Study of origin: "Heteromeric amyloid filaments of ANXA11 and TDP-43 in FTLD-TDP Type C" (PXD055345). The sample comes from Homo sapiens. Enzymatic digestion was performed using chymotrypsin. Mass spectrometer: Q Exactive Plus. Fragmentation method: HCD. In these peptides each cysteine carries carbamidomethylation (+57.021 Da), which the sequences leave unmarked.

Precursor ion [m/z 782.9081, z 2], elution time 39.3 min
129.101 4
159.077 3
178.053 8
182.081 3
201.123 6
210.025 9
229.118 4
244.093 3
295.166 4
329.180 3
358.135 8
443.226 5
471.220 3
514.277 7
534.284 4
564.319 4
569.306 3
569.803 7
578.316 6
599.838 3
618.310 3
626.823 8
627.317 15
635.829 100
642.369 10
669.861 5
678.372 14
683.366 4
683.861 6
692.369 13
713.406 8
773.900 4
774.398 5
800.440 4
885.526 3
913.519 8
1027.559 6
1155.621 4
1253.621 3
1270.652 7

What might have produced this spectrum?
SAQRAKASLNGADIY (99%)

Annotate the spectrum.
y1 +Y at 182.081; y2 +I at 295.166; b2 +SA at 159.077; b5 +QRA at 514.277; b6 +K at 642.369; b7 +A at 713.406; b8 +S at 800.440; b9 +L at 913.519; b10 +N at 1027.559; b12 +GA at 1155.621; b12(2+) at 578.316; b13 +D at 1270.652; b13(2+) at 635.829; b14(2+) +I at 692.369; b11-17(2+) at 534.284; b12-18(2+) at 569.306; b12-17(2+) at 569.803; b13-17 at 1253.621; b13-18(2+) at 626.823; b13-17(2+) at 627.317; b14-18(2+) at 683.366; b14-17(2+) at 683.861; a9 at 885.526; prec-18(2+) at 773.900; prec-17(2+) at 774.398; int SL at 201.123; int DI at 229.118; int GAD at 244.093; int NGAD at 358.135

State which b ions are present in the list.
b2, b5, b6, b7, b8, b9, b10, b12, b13 and b14.

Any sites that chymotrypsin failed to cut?
The chain stayed uncut after L9, which makes 1.

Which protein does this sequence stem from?
Heterogeneous nuclear ribonucleoprotein L (HNRNPL, P14866), residues 243 to 257.

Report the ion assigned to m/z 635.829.
m/z 635.829 = b13(2+); the first 13 residues (SAQRAKASLNGAD), charge 2+.